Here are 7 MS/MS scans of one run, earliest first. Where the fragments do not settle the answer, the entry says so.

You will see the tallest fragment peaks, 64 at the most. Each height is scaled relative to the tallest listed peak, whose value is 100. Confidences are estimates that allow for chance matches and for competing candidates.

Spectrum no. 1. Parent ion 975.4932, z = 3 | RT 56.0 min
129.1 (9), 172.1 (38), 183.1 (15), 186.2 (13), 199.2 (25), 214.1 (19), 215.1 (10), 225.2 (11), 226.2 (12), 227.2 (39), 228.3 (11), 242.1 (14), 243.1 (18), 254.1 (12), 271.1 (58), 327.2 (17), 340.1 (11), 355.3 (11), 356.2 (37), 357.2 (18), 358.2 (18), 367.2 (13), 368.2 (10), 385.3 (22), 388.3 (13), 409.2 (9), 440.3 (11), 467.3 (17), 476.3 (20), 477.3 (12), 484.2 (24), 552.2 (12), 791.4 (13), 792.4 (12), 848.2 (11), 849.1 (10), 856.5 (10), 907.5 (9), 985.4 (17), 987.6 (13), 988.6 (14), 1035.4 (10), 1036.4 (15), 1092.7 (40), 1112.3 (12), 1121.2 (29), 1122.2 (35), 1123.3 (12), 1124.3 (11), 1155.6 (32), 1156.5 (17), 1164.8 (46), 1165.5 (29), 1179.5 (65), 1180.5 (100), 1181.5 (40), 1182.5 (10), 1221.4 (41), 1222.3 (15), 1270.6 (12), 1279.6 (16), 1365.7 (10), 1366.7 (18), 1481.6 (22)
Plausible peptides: unidentified

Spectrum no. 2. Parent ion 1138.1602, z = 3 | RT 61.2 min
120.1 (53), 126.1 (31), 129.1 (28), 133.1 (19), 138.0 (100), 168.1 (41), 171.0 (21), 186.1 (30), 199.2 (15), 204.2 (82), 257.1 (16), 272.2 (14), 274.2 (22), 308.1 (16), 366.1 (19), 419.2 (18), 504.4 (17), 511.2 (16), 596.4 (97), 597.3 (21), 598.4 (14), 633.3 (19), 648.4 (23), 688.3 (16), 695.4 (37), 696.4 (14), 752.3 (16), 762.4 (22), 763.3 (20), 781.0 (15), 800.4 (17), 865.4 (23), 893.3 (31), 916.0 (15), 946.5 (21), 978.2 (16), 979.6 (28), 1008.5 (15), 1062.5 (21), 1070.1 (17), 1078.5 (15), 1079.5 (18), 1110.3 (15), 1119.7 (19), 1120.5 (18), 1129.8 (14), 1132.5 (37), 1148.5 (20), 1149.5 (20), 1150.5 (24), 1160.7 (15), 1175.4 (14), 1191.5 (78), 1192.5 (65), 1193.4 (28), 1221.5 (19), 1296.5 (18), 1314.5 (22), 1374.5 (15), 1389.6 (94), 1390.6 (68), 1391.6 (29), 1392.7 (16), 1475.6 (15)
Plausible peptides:
1) YSFLHDSQTSFC(+57.02)FSDSIPTPSN(+0.98)MEETQQK 55%
2) YSFLHDSQ(+0.98)TSFC(+57.02)FSDSIPTPSNMEETQQK 35%
Too few site-determining ions to place the modification firmly.
Peak assignments (best match):
120.1 53 immonium F
126.1 31 b2(2+)
129.1 28 y1-H2O
133.1 19 ?
138.0 100 y2(2+)
168.1 41 ?
171.0 21 ?
186.1 30 ?
199.2 15 ?
204.2 82 ?
257.1 16 y2-H2O
272.2 14 ?
274.2 22 ?
308.1 16 ?
366.1 19 ?
419.2 18 ?
504.4 17 y4
511.2 16 b4
596.4 97 ?
597.3 21 ?
598.4 14 ?
633.3 19 y5
648.4 23 b5
688.3 16 ?
695.4 37 ?
696.4 14 ?
752.3 16 ?
762.4 22 y6
763.3 20 ?
781.0 15 ?
800.4 17 ?
865.4 23 ?
893.3 31 y7
916.0 15 ?
946.5 21 b16-H2O(2+)
978.2 16 ?
979.6 28 ?
1008.5 15 y8
1062.5 21 b9-NH3
1070.1 17 ?
1078.5 15 y9-NH3
1079.5 18 b9
1110.3 15 ?
1119.7 19 ?
1120.5 18 ?
1129.8 14 ?
1132.5 37 prec-H2O(3+)
1148.5 20 b10-H2O
1149.5 20 b10-NH3
1150.5 24 b20-H2O(2+)
1160.7 15 ?
1175.4 14 ?
1191.5 78 ?
1192.5 65 y10
1193.4 28 y10 isotope
1221.5 19 ?
1296.5 18 b11-NH3
1314.5 22 ?
1374.5 15 ?
1389.6 94 ?
1390.6 68 ?
1391.6 29 ?
1392.7 16 ?
1475.6 15 ?

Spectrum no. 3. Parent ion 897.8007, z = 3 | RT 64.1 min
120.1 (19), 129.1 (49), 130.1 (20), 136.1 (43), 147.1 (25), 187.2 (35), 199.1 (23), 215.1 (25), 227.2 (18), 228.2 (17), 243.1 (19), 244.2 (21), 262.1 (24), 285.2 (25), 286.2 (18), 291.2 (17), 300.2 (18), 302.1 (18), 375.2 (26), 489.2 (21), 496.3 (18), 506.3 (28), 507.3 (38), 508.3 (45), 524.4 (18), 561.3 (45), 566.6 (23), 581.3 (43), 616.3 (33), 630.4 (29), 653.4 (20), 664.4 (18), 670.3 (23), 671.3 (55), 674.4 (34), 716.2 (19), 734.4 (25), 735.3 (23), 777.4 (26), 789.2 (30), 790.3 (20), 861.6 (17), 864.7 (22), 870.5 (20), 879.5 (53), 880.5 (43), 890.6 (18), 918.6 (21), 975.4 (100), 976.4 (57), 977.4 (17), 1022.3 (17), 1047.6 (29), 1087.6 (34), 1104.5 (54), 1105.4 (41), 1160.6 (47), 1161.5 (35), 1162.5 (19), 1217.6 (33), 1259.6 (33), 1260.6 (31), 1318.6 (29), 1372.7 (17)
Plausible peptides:
1) GVQIQAHPSQ(+0.98)LVLTLEGEDLGELDK via the M+1 peak 60%
2) GVQIQ(+0.98)AHPSQLVLTLEGEDLGELDK via the M+1 peak 25%
Peak assignments (best match):
120.1 19 ?
129.1 49 a2 or y1-H2O
130.1 20 ?
136.1 43 ?
147.1 25 y1
187.2 35 ?
199.1 23 ?
215.1 25 ?
227.2 18 ?
228.2 17 ?
243.1 19 ?
244.2 21 ?
262.1 24 y2
285.2 25 b3
286.2 18 ?
291.2 17 ?
300.2 18 ?
302.1 18 ?
375.2 26 y3
489.2 21 ?
496.3 18 ?
506.3 28 ?
507.3 38 ?
508.3 45 b5-H2O
524.4 18 b10(2+)
561.3 45 y5
566.6 23 ?
581.3 43 b11(2+)
616.3 33 ?
630.4 29 b12(2+)
653.4 20 ?
664.4 18 ?
670.3 23 ?
671.3 55 ?
674.4 34 y6
716.2 19 ?
734.4 25 b7
735.3 23 ?
777.4 26 ?
789.2 30 y7
790.3 20 ?
861.6 17 ?
864.7 22 ?
870.5 20 ?
879.5 53 ?
880.5 43 ?
890.6 18 ?
918.6 21 ?
975.4 100 y9
976.4 57 y9 isotope
977.4 17 ?
1022.3 17 ?
1047.6 29 b10 or y19(2+)
1087.6 34 ?
1104.5 54 y10
1105.4 41 y10 isotope
1160.6 47 b11
1161.5 35 b11 isotope
1162.5 19 ?
1217.6 33 y11
1259.6 33 b12
1260.6 31 b12 isotope
1318.6 29 y12
1372.7 17 b13

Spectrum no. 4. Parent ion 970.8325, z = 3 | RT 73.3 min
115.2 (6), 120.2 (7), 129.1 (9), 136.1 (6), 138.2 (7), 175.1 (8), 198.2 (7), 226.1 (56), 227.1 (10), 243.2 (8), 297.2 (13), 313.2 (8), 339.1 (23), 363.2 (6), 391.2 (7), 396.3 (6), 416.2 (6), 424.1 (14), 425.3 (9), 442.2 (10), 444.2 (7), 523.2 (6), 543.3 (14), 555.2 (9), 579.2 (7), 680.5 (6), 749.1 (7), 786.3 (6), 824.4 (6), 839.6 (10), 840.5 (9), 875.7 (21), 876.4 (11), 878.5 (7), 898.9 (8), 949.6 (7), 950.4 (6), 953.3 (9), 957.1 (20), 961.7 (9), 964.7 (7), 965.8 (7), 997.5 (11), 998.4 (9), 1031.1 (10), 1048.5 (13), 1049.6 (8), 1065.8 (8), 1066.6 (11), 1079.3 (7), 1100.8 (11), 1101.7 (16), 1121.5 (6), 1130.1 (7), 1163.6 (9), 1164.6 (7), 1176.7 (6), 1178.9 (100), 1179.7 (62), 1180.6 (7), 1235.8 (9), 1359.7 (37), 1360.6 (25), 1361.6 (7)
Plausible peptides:
1) QSPQ(+0.98)LPQAFYPVGHPVDVSFGDLLAAR 65%
2) Q(+0.98)SPQLPQAFYPVGHPVDVSFGDLLAAR 25%
Too few site-determining ions to place the modification firmly.
Peak assignments (best match):
115.2 6 ?
120.2 7 ?
129.1 9 ?
136.1 6 immonium Y
138.2 7 ?
175.1 8 y1
198.2 7 ?
226.1 56 ?
227.1 10 ?
243.2 8 ?
297.2 13 ?
313.2 8 b3
339.1 23 ?
363.2 6 ?
391.2 7 ?
396.3 6 ?
416.2 6 ?
424.1 14 b4-H2O
425.3 9 ?
442.2 10 b4
444.2 7 ?
523.2 6 ?
543.3 14 y5
555.2 9 b5
579.2 7 ?
680.5 6 y13(2+)
749.1 7 y14(2+)
786.3 6 ?
824.4 6 ?
839.6 10 ?
840.5 9 ?
875.7 21 y17(2+)
876.4 11 ?
878.5 7 ?
898.9 8 ?
949.6 7 y9
950.4 6 ?
953.3 9 ?
957.1 20 y18(2+)
961.7 9 ?
964.7 7 ?
965.8 7 ?
997.5 11 ?
998.4 9 ?
1031.1 10 ?
1048.5 13 y10
1049.6 8 y10 isotope
1065.8 8 ?
1066.6 11 ?
1079.3 7 ?
1100.8 11 ?
1101.7 16 ?
1121.5 6 ?
1130.1 7 y21(2+)
1163.6 9 y11
1164.6 7 y11 isotope
1176.7 6 ?
1178.9 100 y22(2+)
1179.7 62 ?
1180.6 7 ?
1235.8 9 ?
1359.7 37 y13
1360.6 25 y13 isotope
1361.6 7 ?

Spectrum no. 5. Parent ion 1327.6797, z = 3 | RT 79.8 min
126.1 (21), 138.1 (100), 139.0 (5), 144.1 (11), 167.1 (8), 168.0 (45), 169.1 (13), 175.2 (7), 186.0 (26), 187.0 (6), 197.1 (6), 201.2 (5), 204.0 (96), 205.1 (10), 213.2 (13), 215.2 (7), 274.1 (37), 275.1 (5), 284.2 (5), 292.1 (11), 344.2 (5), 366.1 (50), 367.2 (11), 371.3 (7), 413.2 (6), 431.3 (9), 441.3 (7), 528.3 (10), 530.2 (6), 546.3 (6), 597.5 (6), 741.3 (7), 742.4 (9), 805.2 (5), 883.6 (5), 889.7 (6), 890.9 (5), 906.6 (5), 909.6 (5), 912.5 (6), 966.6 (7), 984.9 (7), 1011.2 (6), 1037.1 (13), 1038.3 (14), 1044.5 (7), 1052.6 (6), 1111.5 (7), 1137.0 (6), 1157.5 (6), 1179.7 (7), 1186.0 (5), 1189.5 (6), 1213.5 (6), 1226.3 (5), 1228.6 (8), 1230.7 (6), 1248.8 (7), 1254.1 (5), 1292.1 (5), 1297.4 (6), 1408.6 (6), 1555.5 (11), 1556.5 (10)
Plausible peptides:
1) IVVEDADEPPVFSSPTYLLEVHENAALNSVIGQVTAR via the M+1 peak 50%
2) IVVEDADEPPVFSSPTYLLEVHEN(+0.98)AALNSVIGQVTAR 15%
The 1 Da shift has two readings: isotope or deamidation.
Peak assignments (best match):
126.1 21 ?
138.1 100 ?
139.0 5 ?
144.1 11 ?
167.1 8 ?
168.0 45 ?
169.1 13 ?
175.2 7 y1
186.0 26 ?
187.0 6 ?
197.1 6 ?
201.2 5 ?
204.0 96 ?
205.1 10 ?
213.2 13 b2
215.2 7 ?
274.1 37 ?
275.1 5 ?
284.2 5 a3
292.1 11 ?
344.2 5 ?
366.1 50 ?
367.2 11 ?
371.3 7 ?
413.2 6 ?
431.3 9 ?
441.3 7 b4
528.3 10 a5
530.2 6 ?
546.3 6 ?
597.5 6 ?
741.3 7 ?
742.4 9 b7
805.2 5 ?
883.6 5 ?
889.7 6 ?
890.9 5 ?
906.6 5 ?
909.6 5 ?
912.5 6 y9-H2O
966.6 7 ?
984.9 7 ?
1011.2 6 y19(2+)
1037.1 13 b19(2+)
1038.3 14 ?
1044.5 7 y10
1052.6 6 ?
1111.5 7 ?
1137.0 6 ?
1157.5 6 y11
1179.7 7 ?
1186.0 5 ?
1189.5 6 ?
1213.5 6 ?
1226.3 5 ?
1228.6 8 y12
1230.7 6 ?
1248.8 7 ?
1254.1 5 ?
1292.1 5 ?
1297.4 6 ?
1408.6 6 ?
1555.5 11 y29(2+)
1556.5 10 ?

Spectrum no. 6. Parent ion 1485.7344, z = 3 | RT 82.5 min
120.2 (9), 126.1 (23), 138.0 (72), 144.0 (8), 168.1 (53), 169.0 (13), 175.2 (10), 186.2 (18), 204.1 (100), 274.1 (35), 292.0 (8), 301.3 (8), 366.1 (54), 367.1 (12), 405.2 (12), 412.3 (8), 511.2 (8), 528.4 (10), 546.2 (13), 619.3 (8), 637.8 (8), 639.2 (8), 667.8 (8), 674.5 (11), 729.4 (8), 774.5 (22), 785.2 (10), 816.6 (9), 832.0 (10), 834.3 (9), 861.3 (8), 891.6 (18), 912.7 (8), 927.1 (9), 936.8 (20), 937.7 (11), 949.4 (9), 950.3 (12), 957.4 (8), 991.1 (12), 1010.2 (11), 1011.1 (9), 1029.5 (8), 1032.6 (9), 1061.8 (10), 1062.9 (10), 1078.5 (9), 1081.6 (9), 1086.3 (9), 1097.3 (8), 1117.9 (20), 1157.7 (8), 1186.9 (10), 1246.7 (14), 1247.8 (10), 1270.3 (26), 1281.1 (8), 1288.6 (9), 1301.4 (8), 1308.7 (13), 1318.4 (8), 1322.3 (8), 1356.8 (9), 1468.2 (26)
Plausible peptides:
1) AGFEWNEDGAGTTPSPGLQPAHLTFPLDYHLN(+0.98)QPFIFVLR via the M+1 peak 60%
2) AGFEWNEDGAGTTPSPGLQPAHLTFPLDYHLNQ(+0.98)PFIFVLR via the M+1 peak 25%
Peak assignments (best match):
120.2 9 immonium F
126.1 23 ?
138.0 72 ?
144.0 8 ?
168.1 53 ?
169.0 13 ?
175.2 10 y1
186.2 18 ?
204.1 100 ?
274.1 35 ?
292.0 8 ?
301.3 8 ?
366.1 54 ?
367.1 12 ?
405.2 12 b4
412.3 8 ?
511.2 8 ?
528.4 10 ?
546.2 13 ?
619.3 8 ?
637.8 8 ?
639.2 8 ?
667.8 8 ?
674.5 11 ?
729.4 8 ?
774.5 22 y12(2+)
785.2 10 ?
816.6 9 ?
832.0 10 y13(2+)
834.3 9 b7
861.3 8 ?
891.6 18 y7
912.7 8 ?
927.1 9 ?
936.8 20 ?
937.7 11 ?
949.4 9 b8
950.3 12 ?
957.4 8 ?
991.1 12 ?
1010.2 11 ?
1011.1 9 ?
1029.5 8 ?
1032.6 9 ?
1061.8 10 ?
1062.9 10 ?
1078.5 9 ?
1081.6 9 ?
1086.3 9 ?
1097.3 8 ?
1117.9 20 y18(2+)
1157.7 8 ?
1186.9 10 ?
1246.7 14 ?
1247.8 10 ?
1270.3 26 y21(2+) or b35(3+)
1281.1 8 ?
1288.6 9 ?
1301.4 8 ?
1308.7 13 a13
1318.4 8 b13-H2O
1322.3 8 ?
1356.8 9 b37(3+)
1468.2 26 y25(2+)

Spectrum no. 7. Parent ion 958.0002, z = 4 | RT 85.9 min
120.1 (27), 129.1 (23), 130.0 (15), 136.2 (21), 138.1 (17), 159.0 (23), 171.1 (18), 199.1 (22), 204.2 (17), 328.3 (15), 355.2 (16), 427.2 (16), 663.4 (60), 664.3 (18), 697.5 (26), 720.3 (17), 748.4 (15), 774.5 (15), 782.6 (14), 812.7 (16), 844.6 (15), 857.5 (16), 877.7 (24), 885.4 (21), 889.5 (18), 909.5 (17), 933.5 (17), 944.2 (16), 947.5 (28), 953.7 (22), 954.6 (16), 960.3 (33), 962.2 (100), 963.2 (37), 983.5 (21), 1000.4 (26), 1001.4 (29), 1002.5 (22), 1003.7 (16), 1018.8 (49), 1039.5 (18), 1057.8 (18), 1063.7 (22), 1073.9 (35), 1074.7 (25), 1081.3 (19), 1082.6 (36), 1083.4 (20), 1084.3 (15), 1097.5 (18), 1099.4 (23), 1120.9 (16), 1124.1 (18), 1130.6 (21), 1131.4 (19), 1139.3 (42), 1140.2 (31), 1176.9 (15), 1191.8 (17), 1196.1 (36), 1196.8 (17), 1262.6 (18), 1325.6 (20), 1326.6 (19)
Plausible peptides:
1) FSISRDYNLNDILLQLGIEEAFTSKADLSGITGAR via the M+1 peak 70%
2) FSISRDYNLN(+0.98)DILLQLGIEEAFTSKADLSGITGAR 10%
The 1 Da shift has two readings: isotope or deamidation.
Peak assignments (best match):
120.1 27 immonium F
129.1 23 ?
130.0 15 ?
136.2 21 immonium Y
138.1 17 ?
159.0 23 ?
171.1 18 ?
199.1 22 ?
204.2 17 ?
328.3 15 ?
355.2 16 ?
427.2 16 ?
663.4 60 b11(2+)
664.3 18 ?
697.5 26 ?
720.3 17 ?
748.4 15 ?
774.5 15 y8
782.6 14 ?
812.7 16 y16(2+)
844.6 15 ?
857.5 16 ?
877.7 24 ?
885.4 21 ?
889.5 18 y9
909.5 17 ?
933.5 17 y18(2+)
944.2 16 ?
947.5 28 ?
953.7 22 ?
954.6 16 ?
960.3 33 y10
962.2 100 y19(2+)
963.2 37 ?
983.5 21 b8
1000.4 26 ?
1001.4 29 ?
1002.5 22 ?
1003.7 16 ?
1018.8 49 y20(2+)
1039.5 18 ?
1057.8 18 ?
1063.7 22 ?
1073.9 35 ?
1074.7 25 ?
1081.3 19 ?
1082.6 36 y21(2+)
1083.4 20 ?
1084.3 15 ?
1097.5 18 ?
1099.4 23 ?
1120.9 16 ?
1124.1 18 ?
1130.6 21 ?
1131.4 19 ?
1139.3 42 y22(2+)
1140.2 31 ?
1176.9 15 ?
1191.8 17 ?
1196.1 36 y23(2+)
1196.8 17 ?
1262.6 18 ?
1325.6 20 b11
1326.6 19 b11 isotope

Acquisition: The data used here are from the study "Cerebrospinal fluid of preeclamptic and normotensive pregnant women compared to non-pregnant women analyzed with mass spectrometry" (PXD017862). The analysed material came from Homo sapiens. The study asks whether pregnancy-related proteins in cerebrospinal fluid are associated with preeclampsia. CSF collected at spinal anesthesia from preeclamptic women, normotensive pregnant women and non-pregnant women was compared by label-free proteomics. CSF (1 mL) taken before anesthetic administration, centrifuged within one hour, stored at -80 °C; label-free LC-MS/MS on an Orbitrap Fusion Lumos. Sample conditions: material: cerebrospinal fluid. Enzyme: trypsin. The instrument was Orbitrap Fusion Lumos, and the fragmentation method was HCD. Low-resolution MS/MS; allow 0.5 m/z on fragment masses.